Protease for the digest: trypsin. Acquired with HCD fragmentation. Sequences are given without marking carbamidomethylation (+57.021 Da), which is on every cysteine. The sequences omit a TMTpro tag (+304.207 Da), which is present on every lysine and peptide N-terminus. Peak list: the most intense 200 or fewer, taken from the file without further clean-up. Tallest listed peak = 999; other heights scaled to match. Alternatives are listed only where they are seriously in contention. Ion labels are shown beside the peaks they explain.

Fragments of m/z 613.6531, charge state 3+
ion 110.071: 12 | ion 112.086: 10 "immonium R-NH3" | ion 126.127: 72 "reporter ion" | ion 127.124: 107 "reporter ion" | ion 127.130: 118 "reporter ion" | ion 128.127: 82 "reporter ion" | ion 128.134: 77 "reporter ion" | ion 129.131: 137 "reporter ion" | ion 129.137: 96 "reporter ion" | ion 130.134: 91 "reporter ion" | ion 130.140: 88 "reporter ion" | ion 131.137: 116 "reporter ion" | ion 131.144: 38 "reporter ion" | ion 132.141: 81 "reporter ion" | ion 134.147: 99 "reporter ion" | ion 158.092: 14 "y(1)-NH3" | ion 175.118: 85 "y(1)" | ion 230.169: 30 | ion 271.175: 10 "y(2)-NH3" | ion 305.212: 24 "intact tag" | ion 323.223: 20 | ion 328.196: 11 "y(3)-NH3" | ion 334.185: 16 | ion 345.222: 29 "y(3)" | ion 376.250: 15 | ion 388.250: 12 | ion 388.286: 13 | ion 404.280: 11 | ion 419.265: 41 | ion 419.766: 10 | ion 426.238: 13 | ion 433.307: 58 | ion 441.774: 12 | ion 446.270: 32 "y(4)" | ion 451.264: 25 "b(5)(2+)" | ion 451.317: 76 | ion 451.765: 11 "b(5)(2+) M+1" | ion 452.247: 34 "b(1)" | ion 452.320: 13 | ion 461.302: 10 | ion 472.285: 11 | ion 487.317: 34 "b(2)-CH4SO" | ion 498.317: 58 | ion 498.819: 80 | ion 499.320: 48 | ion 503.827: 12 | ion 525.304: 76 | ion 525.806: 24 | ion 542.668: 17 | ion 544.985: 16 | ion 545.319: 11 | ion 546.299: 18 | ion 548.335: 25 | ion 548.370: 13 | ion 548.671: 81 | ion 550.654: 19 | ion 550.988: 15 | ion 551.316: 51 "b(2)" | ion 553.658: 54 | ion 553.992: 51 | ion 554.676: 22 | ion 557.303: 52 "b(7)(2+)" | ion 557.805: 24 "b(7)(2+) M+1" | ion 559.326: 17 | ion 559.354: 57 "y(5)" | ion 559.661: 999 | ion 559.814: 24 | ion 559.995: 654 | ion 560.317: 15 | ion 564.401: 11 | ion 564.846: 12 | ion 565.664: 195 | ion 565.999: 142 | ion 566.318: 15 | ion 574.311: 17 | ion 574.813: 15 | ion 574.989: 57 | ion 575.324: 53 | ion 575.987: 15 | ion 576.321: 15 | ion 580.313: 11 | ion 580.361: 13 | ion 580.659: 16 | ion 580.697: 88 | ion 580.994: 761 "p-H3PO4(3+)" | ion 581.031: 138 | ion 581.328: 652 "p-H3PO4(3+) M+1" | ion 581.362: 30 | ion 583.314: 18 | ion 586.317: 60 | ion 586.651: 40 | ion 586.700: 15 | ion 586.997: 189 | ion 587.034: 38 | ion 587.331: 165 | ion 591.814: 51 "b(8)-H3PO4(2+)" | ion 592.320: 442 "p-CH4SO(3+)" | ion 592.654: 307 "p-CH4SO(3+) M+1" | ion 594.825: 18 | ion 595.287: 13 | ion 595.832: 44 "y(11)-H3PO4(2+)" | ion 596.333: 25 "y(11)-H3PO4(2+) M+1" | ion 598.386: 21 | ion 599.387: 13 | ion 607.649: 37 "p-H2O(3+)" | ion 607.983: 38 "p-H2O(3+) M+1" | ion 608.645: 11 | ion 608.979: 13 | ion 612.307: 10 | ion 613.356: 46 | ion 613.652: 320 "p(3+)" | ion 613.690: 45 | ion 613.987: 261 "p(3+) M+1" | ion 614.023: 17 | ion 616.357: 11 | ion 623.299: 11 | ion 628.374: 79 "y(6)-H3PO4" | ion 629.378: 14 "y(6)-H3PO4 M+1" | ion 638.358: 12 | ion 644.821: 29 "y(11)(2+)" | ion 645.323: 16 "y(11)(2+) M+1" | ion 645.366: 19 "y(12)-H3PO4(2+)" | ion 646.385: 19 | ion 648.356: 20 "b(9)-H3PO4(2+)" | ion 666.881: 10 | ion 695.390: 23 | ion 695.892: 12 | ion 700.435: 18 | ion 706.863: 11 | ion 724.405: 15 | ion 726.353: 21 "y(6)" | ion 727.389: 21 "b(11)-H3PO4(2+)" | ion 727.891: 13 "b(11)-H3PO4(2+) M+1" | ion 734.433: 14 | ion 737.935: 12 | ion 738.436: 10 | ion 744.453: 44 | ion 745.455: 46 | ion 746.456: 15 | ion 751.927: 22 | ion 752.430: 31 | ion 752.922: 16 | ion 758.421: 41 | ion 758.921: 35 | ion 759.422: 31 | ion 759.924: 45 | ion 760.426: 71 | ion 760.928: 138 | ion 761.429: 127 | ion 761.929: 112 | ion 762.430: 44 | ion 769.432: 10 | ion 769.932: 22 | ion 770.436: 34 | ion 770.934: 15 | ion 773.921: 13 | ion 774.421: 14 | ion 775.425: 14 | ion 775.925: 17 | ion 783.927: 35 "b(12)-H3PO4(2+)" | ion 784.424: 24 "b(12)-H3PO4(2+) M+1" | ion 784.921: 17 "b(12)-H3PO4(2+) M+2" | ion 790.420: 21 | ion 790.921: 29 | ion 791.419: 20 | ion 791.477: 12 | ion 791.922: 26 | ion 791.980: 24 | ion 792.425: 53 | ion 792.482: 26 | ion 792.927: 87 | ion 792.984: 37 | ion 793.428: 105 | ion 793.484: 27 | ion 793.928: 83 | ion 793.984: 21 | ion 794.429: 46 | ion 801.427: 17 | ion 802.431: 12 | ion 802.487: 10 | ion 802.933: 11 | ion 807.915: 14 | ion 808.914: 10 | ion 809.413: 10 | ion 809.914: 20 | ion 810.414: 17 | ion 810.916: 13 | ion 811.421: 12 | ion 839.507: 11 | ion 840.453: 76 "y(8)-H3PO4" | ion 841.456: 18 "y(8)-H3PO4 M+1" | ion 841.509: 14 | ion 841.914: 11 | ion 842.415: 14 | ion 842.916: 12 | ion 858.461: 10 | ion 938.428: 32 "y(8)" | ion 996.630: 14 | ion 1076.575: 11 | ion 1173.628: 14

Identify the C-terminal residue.
Arginine, symbol R.

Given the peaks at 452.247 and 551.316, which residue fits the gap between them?
The peaks are 99.069 apart, matching valine (V) with residue mass 99.068.

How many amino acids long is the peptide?
The peptide is 13 residues long.

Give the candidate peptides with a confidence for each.
M(+15.99)VPPRPDS(+79.97)LTGLR (confidence 0.99)

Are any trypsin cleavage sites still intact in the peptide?
No missed sites.